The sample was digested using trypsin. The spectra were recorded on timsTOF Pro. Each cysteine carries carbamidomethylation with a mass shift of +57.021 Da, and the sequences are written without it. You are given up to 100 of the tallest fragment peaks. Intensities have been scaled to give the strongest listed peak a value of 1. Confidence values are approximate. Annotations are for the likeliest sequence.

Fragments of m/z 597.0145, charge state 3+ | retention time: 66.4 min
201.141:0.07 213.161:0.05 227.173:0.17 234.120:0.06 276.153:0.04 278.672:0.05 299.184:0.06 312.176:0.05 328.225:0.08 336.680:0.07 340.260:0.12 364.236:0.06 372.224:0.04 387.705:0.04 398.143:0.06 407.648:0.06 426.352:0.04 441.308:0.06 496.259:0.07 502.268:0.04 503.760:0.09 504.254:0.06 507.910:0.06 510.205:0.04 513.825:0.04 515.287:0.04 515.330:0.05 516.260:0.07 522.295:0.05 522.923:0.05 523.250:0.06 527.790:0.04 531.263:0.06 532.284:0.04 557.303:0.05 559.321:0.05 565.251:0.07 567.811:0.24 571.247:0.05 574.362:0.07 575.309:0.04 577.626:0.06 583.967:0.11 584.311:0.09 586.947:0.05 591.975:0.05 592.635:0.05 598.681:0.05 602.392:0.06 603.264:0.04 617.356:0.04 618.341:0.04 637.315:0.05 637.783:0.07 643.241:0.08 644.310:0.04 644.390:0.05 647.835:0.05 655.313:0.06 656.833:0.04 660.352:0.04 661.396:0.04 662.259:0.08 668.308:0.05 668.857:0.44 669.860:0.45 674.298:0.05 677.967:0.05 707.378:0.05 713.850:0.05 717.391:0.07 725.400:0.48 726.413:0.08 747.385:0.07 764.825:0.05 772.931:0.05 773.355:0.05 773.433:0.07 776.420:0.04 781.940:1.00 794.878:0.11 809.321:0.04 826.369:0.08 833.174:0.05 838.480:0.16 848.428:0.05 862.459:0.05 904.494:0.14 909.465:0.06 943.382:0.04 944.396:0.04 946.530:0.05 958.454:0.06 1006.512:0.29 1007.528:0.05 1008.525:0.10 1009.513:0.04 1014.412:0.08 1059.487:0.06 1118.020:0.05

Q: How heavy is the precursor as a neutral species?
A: The neutral mass is 1788.022 Da, from (m/z − 1.00728) × 3.

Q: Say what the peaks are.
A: {"y5+": 617.356, "y7+": 909.465, "y8+": 1006.512, "y8++": 503.760, "y9++": 567.811, "y10++": 618.341, "y11++": 668.857, "y12++": 725.400, "y13++": 781.940, "y14++": 838.480, "y14+++": 559.321, "b2+": 227.173, "b3+": 340.260, "y11-NH3++": 660.352, "y13-H2O++": 772.931, "y13-NH3++": 773.433, "b9-NH3++": 513.825, "internal IIT": 328.225, "internal LIIT": 441.308}

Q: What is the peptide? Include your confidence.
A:
1. LLIITTKPYEIDEIK (0.99)